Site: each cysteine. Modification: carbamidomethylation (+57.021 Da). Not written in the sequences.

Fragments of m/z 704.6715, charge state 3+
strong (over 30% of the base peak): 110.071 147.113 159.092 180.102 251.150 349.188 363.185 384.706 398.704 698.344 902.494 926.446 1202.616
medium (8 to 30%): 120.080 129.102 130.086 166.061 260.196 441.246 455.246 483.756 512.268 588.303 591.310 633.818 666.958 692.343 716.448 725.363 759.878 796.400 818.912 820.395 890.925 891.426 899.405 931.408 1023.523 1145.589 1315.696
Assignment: LM(ox)AFDTRAPMAAQGMVETR
Conf.: 0.90
Mods: oxidation on M2; Formula: C88H146N26O28S3; Calculated mass: 2110.9962 Da; Precursor mass error: -1.7 ppm; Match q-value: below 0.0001; Neutral mass: 2110.993 Da; Residues the ladder does not order: L1-M2, F4-D5, T6-A11, G14-R19
Marked peaks: {"y17++": 926.446, "y14++": 759.878, "y8+": 891.426, "y16++": 890.925, "y6+": 692.343, "immonium F": 120.080, "y7+": 820.395}
Further peaks fit a co-eluting peptide: FRHFHALGGWGELQNTIK [z=3] - y1+ 147.113, y2+ 260.196, b4+ 588.303, b5+ 725.363, b6+ 796.400, y8+ 902.494, b9+ 1023.523, y10+ 1145.589, y11+ 1202.616, y12+ 1315.696

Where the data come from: Species listed for the study: Homo sapiens and Mus musculus. Sample details: strain: C57BL/6; material: cerebellum; genotype: Sacs knockout; extract: whole tissue lysate (8 M urea); method: Orbitrap Exploris 480. The peptides result from digestion with trypsin. Fragmented by HCD.